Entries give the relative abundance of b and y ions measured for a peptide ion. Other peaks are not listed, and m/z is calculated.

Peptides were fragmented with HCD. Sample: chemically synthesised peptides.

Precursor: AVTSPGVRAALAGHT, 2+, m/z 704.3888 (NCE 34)
120.066 / 20 (y1)
171.113 / 500 (b2)
257.124 / 320 (y2)
272.160 / 200 (b3)
314.146 / 140 (y3)
359.193 / 30 (b4)
385.183 / 90 (y4)
455.759 / 10 (b10++)
498.267 / 30 (y5)
525.296 / 160 (y11++)
568.812 / 160 (y12++)
569.304 / 70 (y6)
619.336 / 170 (y13++)
640.341 / 60 (y7)
644.860 / 100 (b14++)
668.870 / 30 (y14++)
768.436 / 30 (b8)
796.442 / 30 (y8)
839.473 / 20 (b9)
910.510 / 70 (b10)
952.532 / 70 (y10)
1023.595 / 130 (b11)
1049.585 / 509 (y11)
1094.632 / 230 (b12)
1136.617 / 180 (y12)
1151.653 / 999 (b13)
1237.665 / 280 (y13)

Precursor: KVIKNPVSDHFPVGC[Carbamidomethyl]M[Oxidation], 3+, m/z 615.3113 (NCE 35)
166.053 / 999 (y1)
228.171 / 50 (b2)
326.084 / 210 (y2)
340.726 / 20 (b6++)
341.255 / 80 (b3)
383.105 / 130 (y3)
469.350 / 50 (b4)
482.174 / 10 (y4)
559.819 / 220 (b10++)
579.227 / 100 (y5)
583.393 / 30 (b5)
633.354 / 320 (b11++)
681.880 / 80 (b12++)
726.295 / 20 (y6)
731.414 / 70 (b13++)
759.925 / 70 (b14++)
839.940 / 30 (b15++)
981.573 / 30 (b9)
1065.413 / 20 (y9)
1118.632 / 30 (b10)
1265.700 / 40 (b11)

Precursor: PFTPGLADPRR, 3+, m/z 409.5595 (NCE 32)
175.119 / 320 (y1)
214.640 / 999 (y3++)
245.128 / 170 (b2)
346.176 / 50 (b3)
364.214 / 10 (y6++)
392.725 / 50 (y7++)
428.273 / 350 (y3)
441.251 / 490 (y8++)
491.775 / 120 (y9++)
543.300 / 30 (y4)
565.309 / 60 (y10++)
614.337 / 20 (y5)
784.442 / 30 (y7)
881.495 / 30 (y8)

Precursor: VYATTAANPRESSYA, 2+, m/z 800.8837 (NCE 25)
253.118 / 170 (y2)
263.139 / 789 (b2)
334.176 / 450 (b3)
340.150 / 30 (y3)
427.182 / 10 (y4)
435.224 / 230 (b4)
533.252 / 20 (y10++)
536.271 / 70 (b5)
556.225 / 20 (y5)
583.775 / 40 (y11++)
607.309 / 150 (b6)
631.312 / 20 (b12++)
634.299 / 120 (y12++)
669.818 / 150 (y13++)
674.828 / 40 (b13++)
678.346 / 130 (b7)
712.326 / 50 (y6)
751.350 / 80 (y14++)
756.360 / 90 (b14++)
792.389 / 450 (b8)
809.379 / 999 (y7)
923.422 / 699 (y8)
994.459 / 989 (y9)
1045.542 / 40 (b10)
1065.496 / 759 (y10)
1166.544 / 669 (y11)
1174.585 / 40 (b11)
1261.617 / 50 (b12)
1267.591 / 490 (y12)
1338.628 / 529 (y13)
1348.649 / 90 (b13)

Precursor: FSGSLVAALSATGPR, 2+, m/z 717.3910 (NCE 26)
235.108 / 60 (b2)
272.172 / 20 (y2)
292.129 / 20 (b3)
329.193 / 80 (y3)
379.161 / 80 (b4)
430.241 / 60 (y4)
492.245 / 110 (b5)
501.278 / 110 (y5)
588.310 / 310 (y6)
591.314 / 110 (b6)
662.351 / 50 (b7)
701.394 / 280 (y7)
733.388 / 60 (b8)
772.431 / 430 (y8)
843.468 / 999 (y9)
846.472 / 40 (b9)
942.537 / 559 (y10)
1055.621 / 120 (y11)
1142.653 / 30 (y12)
1199.674 / 70 (y13)
1286.706 / 20 (y14)